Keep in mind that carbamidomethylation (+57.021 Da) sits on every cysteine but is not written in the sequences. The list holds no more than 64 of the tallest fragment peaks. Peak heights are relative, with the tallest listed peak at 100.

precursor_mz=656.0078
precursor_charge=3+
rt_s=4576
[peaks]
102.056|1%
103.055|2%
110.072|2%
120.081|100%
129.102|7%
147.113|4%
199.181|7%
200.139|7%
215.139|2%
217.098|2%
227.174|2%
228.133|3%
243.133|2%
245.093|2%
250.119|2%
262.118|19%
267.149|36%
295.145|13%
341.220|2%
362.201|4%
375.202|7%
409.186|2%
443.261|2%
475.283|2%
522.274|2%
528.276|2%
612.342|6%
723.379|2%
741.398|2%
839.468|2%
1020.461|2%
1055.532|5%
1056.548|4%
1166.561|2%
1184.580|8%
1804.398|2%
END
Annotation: y1 +K at 147.113; y3 +SQ at 362.201; y4 +L at 475.283; y5 +H at 612.342; y7 +VQ at 839.468; y9 +SE at 1055.532; y9^2+ at 528.276; y10 +E at 1184.580; b2 +FF at 295.145; y1-H2O at 129.102; y6-NH3 at 723.379; y10-H2O at 1166.561; a2 at 267.149; internal LI-CO at 199.181; internal NL-CO at 200.139; internal IE-CO at 215.139; internal LI at 227.174; internal NL at 228.133; internal IE at 243.133; internal FN at 262.118; internal FNL at 375.202; internal FFN at 409.186; immonium H at 110.072; immonium F at 120.081
Proposed sequence: FFFNLIESEVQHLSQK
Chance of being right: 0.99
Calculated mass: 1964.9996 Da | Precursor mass error: +1.0 ppm | Intensity explained: 90% | Backbone bonds with an ion: 8 of 15 | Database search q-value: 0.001 | Taxon: Homo sapiens | Measured neutral mass: 1965.002 Da | Stretches of unproven order: F3-I6, S8-E9, V10-Q11, S14-Q15

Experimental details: Species sampled: Homo sapiens. Enzyme used for proteolysis: trypsin. The instrument was Q Exactive, and the fragmentation method was HCD.